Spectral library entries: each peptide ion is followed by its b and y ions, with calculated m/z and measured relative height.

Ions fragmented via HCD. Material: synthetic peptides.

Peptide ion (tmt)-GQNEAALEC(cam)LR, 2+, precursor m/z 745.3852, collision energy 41
1203.579 5 <y10>
1202.567 3 <b9>
1075.520 9 <y9>
1042.537 20 <b8>
961.477 9 <y8>
913.494 25 <b7>
832.435 35 <y7>
800.410 100 <b6>
761.397 14 <y6>
729.373 76 <b5>
690.360 10 <y5>
658.336 76 <b4>
577.276 10 <y4>
529.293 38 <b3>
448.234 43 <y3>
415.250 29 <b2>
288.203 19 <y2>
287.192 37 <b1>
175.119 93 <y1>

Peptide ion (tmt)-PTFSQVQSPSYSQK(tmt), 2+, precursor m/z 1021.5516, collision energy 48
1025.547 6 <y7>
938.514 8 <y6>
889.498 15 <b6>
841.462 5 <y5>
790.430 57 <b5>
754.430 9 <y4>
662.371 60 <b4>
591.366 23 <y3>
575.339 58 <b3>
504.334 16 <y2>
428.271 100 <b2>
376.276 72 <y1>
327.223 8 <b1>

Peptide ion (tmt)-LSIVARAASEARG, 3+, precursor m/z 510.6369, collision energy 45
713.476 14 <b5>
661.326 53 <y7>
642.439 57 <b4>
614.367 30 <b10++>
594.328 12 <y12++>
590.289 27 <y6>
549.845 17 <b9++>
543.370 87 <b3>
519.252 23 <y5>
506.329 9 <b8++>
435.292 18 <b6++>
430.286 87 <b2>
409.217 7 <y8++>
343.254 34 <b1>
303.178 100 <y3>
232.140 11 <y2>

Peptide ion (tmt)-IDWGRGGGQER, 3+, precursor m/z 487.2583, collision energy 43
701.382 8 <b4>
644.361 7 <b3>
643.328 6 <b10++>
603.284 54 <y6>
578.807 6 <b9++>
559.260 8 <y10++>
546.263 14 <y5>
514.777 15 <b8++>
501.747 83 <y9++>
489.242 9 <y4>
486.267 3 <b7++>
458.281 100 <b2>
432.220 3 <y3>
429.245 3 <b5++>
408.707 7 <y8++>
380.196 2 <y7++>
343.254 24 <b1>
304.162 7 <y2>
175.119 67 <y1>

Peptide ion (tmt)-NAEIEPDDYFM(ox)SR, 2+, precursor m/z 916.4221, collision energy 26
1657.725 4 <b12>
1488.631 8 <y12>
1423.658 8 <b10>
1417.594 7 <y11>
1288.551 14 <y10>
1276.589 14 <b9>
1175.467 17 <y9>
1113.526 83 <b8>
1046.425 41 <y8>
998.499 54 <b7>
883.472 16 <b6>
834.345 32 <y6>
786.419 100 <b5>
719.318 65 <y5>
657.377 42 <b4>
544.293 55 <b3>
415.250 25 <b2>
344.213 33 <b1>
262.151 8 <y2>
175.119 14 <y1>

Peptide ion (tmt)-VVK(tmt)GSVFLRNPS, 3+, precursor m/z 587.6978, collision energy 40
976.521 9 <y9>
919.500 3 <y8>
832.468 5 <y7>
733.399 6 <y6>
722.974 4 <b9++>
716.927 19 <y11++>
667.393 8 <y10++>
644.923 23 <b8++>
588.381 100 <b7++>
586.331 4 <y5>
514.847 43 <b6++>
473.247 4 <y4>
465.313 20 <b5++>
428.307 9 <b2>
421.797 6 <b4++>
393.286 7 <b3++>
329.239 28 <b1>
317.146 4 <y3>
203.103 41 <y2>
106.050 1 <y1>

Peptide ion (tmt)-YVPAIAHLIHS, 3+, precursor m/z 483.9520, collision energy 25
958.547 2 <y9>
861.494 3 <y8>
844.513 20 <b6>
790.457 6 <y7>
773.476 23 <b5>
677.373 33 <y6>
672.903 4 <b10++>
660.392 100 <b4>
606.336 30 <y5>
604.374 34 <b9++>
547.832 43 <b8++>
492.302 54 <b2>
491.290 36 <b7++>
479.777 5 <y9++>
469.277 15 <y4>
395.732 13 <y7++>
393.234 7 <b1>
356.193 11 <y3>
339.190 23 <y6++>
303.672 26 <y5++>
243.109 20 <y2>
106.050 5 <y1>

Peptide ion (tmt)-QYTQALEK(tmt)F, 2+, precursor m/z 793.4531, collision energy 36
1228.677 51 <y8>
1065.614 43 <y7>
1063.562 58 <b7>
964.567 26 <y6>
934.520 49 <b6>
836.508 49 <y5>
821.435 81 <b5>
765.471 46 <y4>
750.398 66 <b4>
710.914 37 <b8++>
652.387 47 <y3>
622.340 37 <b3>
523.344 73 <y2>
521.292 51 <b2>
358.229 100 <b1>

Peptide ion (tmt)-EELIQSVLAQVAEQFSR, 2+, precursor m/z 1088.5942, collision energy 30
1817.976 16 <y16>
1688.933 24 <y15>
1639.910 12 <b13>
1575.849 29 <y14>
1510.868 9 <b12>
1462.765 86 <y13>
1439.831 14 <b11>
1340.762 18 <b10>
1334.706 62 <y12>
1247.674 30 <y11>
1212.704 32 <b9>
1148.606 64 <y10>
1141.667 53 <b8>
1035.522 54 <y9>
1028.583 35 <b7>
964.485 27 <y8>
929.514 41 <b6>
842.482 62 <b5>
836.426 17 <y7>
737.358 25 <y6>
714.424 96 <b4>
666.321 12 <y5>
601.339 100 <b3>
537.278 35 <y4>
488.255 78 <b2>
409.219 13 <y3>
359.213 40 <b1>
262.151 10 <y2>
175.119 21 <y1>